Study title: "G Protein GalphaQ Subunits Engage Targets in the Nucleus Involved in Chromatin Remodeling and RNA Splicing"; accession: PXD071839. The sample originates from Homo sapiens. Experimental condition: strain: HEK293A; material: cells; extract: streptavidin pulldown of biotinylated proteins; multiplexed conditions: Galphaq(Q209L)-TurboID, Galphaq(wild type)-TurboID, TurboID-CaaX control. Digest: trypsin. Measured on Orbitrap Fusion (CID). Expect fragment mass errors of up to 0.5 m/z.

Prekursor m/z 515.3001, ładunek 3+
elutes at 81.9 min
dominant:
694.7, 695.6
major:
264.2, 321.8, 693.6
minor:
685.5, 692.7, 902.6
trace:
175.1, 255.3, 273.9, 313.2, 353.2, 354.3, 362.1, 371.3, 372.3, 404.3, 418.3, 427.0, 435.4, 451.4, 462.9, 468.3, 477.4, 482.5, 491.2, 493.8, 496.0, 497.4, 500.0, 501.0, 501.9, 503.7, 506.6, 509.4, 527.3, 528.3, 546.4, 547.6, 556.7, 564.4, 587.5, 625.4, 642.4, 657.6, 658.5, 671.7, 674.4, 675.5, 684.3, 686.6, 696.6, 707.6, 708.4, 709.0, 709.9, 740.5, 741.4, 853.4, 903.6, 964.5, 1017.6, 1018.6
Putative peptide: [TMTpro]-LQQLDDRPVR
Chance of being right: 99%
Modified residues: a TMTpro tag on the N-terminus
Chemical formula: C60[13C]7H115N19[15N]2O20
Calculated monoisotopic mass: 1542.8803 Da
Error: -1.2 ppm
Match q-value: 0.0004
Order not fixed by the main ion series: L4-D5, P8-V9
Peak labels: 321.8 y5++ | 264.2 y4++ | 685.5 b9++ | 902.6 b5 | 1017.6 b6 | 371.3 y3 | 418.3 b1 | 491.2 y8-NH3++ or y8-H2O++ | 903.6 b5 13C | 546.4 b2 | 175.1 y1 | 527.3 y4 | 587.5 b7++ | 1018.6 b6 13C | 674.4 b3 | 642.4 y5 | 372.3 y3 13C | 675.5 b3 13C